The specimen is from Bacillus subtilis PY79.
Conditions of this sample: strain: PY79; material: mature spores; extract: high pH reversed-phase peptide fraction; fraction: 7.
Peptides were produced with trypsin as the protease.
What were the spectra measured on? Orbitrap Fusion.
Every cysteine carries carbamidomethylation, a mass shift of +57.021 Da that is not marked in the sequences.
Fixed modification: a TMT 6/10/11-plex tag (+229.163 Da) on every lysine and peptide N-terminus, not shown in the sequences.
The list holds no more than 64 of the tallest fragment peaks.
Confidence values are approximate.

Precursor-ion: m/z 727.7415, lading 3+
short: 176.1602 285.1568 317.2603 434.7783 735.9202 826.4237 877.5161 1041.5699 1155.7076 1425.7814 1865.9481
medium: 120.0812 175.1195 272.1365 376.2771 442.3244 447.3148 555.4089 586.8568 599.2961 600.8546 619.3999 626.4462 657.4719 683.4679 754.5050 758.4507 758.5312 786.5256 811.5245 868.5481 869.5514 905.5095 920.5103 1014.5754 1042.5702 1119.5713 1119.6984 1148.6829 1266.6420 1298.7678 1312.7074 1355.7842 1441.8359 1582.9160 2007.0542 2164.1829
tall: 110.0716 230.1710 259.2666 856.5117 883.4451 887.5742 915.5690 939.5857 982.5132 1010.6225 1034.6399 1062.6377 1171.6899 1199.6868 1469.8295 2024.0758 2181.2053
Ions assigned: 110.0716: H immonium; 120.0812: F immonium; 175.1195: y1; 230.1710: tag ion; 272.1365: y2-NH3; 285.1568: int. GNL; 599.2961: y4; 758.5312: a3; 786.5256: b3; 826.4237: y6; 883.4451: y7; 887.5742: a4; 915.5690: b4; 982.5132: y8; 1034.6399: a5; 1062.6377: b5; 1119.5713: y9; 1199.6868: b6; 1266.6420: y10; 1298.7678: b7; 1355.7842: b8; 1441.8359: a9; 1469.8295: b9; 1582.9160: b10; 2181.2053: p
Best match: AKQEFHVGNLYFNR
Posterior probability: 90%
Modified residues: only the fixed ones
Chemical formula: C95[13C]8H155N25[15N]2O25
Error: +6.0 ppm
Explained intensity: 47%
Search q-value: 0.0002
Protein match: 1-pyrroline-5-carboxylate dehydrogenase 2 (putC, P94391)
Taxon: Bacillus subtilis
Stretches of unproven order: A1-Q3, Y11-N13
Probably mixed in: VIIAGAGGAAHLPGM[+15.9949]TAAK (3+), giving 376.2771: y1; 442.3244: b2; 447.3148: y2; 555.4089: b3; 619.3999: y4; 626.4462: b4; 683.4679: b5; 754.5050: b6; 811.5245: b7; 868.5481: b8; 920.5103: y7; 939.5857: b9; 1010.6225: b10